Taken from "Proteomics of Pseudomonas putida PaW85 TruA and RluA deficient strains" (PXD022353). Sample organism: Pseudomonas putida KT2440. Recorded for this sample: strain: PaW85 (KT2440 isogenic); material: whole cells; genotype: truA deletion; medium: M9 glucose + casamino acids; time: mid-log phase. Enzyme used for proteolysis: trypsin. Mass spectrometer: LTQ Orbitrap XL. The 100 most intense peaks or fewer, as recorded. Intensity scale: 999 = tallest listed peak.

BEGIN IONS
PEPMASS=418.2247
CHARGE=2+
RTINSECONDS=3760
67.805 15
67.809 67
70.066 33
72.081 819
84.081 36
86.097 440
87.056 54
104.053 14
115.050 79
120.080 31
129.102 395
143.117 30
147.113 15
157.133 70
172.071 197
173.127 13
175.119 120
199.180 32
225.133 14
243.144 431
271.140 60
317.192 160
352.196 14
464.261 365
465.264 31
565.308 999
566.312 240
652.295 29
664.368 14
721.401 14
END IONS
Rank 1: GGGVTFAAR
Probability correct: 99%
Mods: none; Error: +0.1 ppm; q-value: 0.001; Protein match: Large ribosomal subunit protein uL4 (rplD, Q88QN4); Protein positions: 79-87; Neutral mass: 834.435 Da
Identified fragments: 72.081 Imm-V | 87.056 a2 | 115.050 b2 | 120.080 Imm-F | 172.071 b3 | 175.119 y1 | 243.144 a4 | 271.140 b4 | 317.192 y3 | 352.196 y7-H2O^2+ | 464.261 y4 | 465.264 y4 isotope | 565.308 y5 | 566.312 y5 isotope | 664.368 y6 | 721.401 y7